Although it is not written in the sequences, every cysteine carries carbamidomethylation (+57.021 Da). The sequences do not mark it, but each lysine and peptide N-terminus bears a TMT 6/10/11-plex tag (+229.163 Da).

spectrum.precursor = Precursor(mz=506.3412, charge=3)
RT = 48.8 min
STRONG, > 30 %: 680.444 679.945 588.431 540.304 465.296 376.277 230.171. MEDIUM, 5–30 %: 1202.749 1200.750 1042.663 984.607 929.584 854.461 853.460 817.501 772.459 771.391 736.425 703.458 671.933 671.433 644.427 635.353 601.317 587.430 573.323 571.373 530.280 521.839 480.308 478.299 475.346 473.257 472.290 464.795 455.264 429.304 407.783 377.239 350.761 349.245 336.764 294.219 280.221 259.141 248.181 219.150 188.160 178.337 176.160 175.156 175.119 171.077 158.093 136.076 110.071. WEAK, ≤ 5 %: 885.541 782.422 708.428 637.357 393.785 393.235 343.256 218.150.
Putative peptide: KLNDLVK, probability 0.99
Modified residues: only the fixed ones | Calculated monoisotopic mass: 1515.9957 Da | Error: +4.0 ppm | Intensity explained: 39% | Backbone bonds with an ion: 6 of 6 | Protein match: EH domain-containing protein 2 (EHD2, Q9NZN4) | Organism: Homo sapiens | Precursor neutral mass: 1516.002 Da | Order taken from the database: none
Peak assignments: 230.171 is whole tag; 294.219 is b1++; 350.761 is b2++; 376.277 is y1; 407.783 is b3++; 465.296 is b4++; 475.346 is y2; 521.839 is b5++; 571.373 is b6++; 587.430 is b1; 588.431 is y3; 703.458 is y4; 817.501 is y5; 929.584 is b4; 1042.663 is b5

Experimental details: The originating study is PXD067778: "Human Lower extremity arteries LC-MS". Taxon: Homo sapiens. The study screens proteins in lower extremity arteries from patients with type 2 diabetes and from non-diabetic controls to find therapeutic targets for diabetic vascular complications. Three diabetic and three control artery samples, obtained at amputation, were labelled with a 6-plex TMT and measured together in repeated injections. The proteins had been digested by trypsin. The instrument was TripleTOF 5600, and the fragmentation method was HCD.